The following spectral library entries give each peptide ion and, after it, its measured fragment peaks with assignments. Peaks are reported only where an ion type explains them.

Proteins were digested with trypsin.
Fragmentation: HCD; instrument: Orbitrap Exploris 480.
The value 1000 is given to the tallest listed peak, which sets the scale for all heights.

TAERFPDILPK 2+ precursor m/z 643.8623
* 102.056|71 "imm E"
* 120.082|142 "imm F"
* 129.103|502 "y1-H2O"
* 130.088|51 "y1-NH3"
* 147.114|158 "y1"
* 173.093|54 "b2"
* 226.157|153 "y2-H2O"
* 244.167|1000 "y2"
* 357.254|57 "y3"
* 635.350|185 "precursor-NH3++"
* 817.393|486 "b7"
* 930.483|302 "b8"
* 1015.569|201 "a9"
* 1043.559|615 "b9"
Assignment confidence: confident

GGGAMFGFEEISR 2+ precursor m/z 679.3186
* 104.054|130 "imm M"
* 120.082|197 "imm F"
* 172.073|142 "b3"
* 175.120|353 "y1"
* 215.115|202 "a4"
* 243.110|262 "b4"
* 504.280|100 "y4"
* 633.320|107 "y5"
* 780.390|153 "y6"
* 837.415|1000 "y7"
* 984.487|857 "y8"
* 1115.525|297 "y9"
Assignment confidence: confident